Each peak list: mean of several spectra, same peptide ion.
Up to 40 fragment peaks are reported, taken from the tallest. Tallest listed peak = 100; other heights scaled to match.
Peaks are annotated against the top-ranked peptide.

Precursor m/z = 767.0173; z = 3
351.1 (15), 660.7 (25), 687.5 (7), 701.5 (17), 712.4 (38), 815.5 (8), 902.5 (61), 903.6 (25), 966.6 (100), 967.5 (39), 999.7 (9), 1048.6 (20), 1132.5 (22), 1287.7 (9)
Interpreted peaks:
- 1132.5: y9
- 712.4: b8
- 815.5: b17^2
Peptide: APSPSSQGPFGGPGYQNQEHEK 60%

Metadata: This sample is of Zea mays origin. Fragmented by HCD. Fragment masses are of low resolution, good to about 0.5 m/z.